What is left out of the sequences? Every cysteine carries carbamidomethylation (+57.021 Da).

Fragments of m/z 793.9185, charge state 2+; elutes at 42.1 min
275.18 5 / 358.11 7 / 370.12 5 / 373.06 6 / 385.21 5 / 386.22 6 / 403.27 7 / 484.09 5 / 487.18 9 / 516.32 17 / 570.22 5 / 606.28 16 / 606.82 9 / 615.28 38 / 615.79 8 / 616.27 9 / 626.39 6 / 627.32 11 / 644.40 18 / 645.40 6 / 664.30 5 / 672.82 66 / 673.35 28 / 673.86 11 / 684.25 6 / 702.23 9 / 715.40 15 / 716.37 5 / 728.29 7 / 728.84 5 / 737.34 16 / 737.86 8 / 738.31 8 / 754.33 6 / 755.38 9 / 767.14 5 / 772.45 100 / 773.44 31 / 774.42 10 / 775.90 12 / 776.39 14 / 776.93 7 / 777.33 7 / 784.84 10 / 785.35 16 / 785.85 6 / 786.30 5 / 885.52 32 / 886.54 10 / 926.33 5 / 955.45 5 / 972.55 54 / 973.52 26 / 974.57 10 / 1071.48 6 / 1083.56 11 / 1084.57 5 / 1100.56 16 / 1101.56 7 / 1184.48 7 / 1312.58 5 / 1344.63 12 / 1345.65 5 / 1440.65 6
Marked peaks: 275.18 is y2; 403.27 is y3; 516.32 is y4; 644.40 is y5; 715.40 is y6; 772.45 is y7; 885.52 is y8; 972.55 is y9; 1100.56 is y10; 615.79 is y11^2+; 1344.63 is y12; 672.82 is y12^2+; 737.34 is y13^2+; 358.11 is b3; 487.18 is b4; 702.23 is b6; 1071.48 is b10; 1184.48 is b11; 1312.58 is b12; 1440.65 is b13; 385.21 is y3-H2O; 386.22 is y3-NH3; 626.39 is y5-H2O; 627.32 is y5-NH3; 754.33 is y7-H2O; 755.38 is y7-NH3; 955.45 is y9-NH3; 1083.56 is y10-NH3; 606.28 is y11-H2O^2+; 684.25 is b6-H2O; 926.33 is b9-NH3; 784.84 is precursor-H2O^2+; 645.40 is y5 M+1; 716.37 is y6 M+1; 773.44 is y7 M+1; 886.54 is y8 M+1; 973.52 is y9 M+1; 1084.57 is y10-NH3 M+1; 1101.56 is y10 M+1; 1345.65 is y12 M+1
Interpretation: IEDEQSLGAQLQKK
Assignment confidence: 99%
Next best: none
Formula: C67H115N19O25; Precursor mass error: -5.5 ppm; Explained intensity: 72%; Bonds covered: 13 of 13

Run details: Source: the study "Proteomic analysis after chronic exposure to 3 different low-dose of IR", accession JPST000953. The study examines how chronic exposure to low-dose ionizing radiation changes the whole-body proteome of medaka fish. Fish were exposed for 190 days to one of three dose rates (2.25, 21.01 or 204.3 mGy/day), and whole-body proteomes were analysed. Sample conditions: organism: Oryzias latipes; material: whole body. Digestion was done with trypsin. Low-resolution MS/MS; allow 0.5 m/z on fragment masses.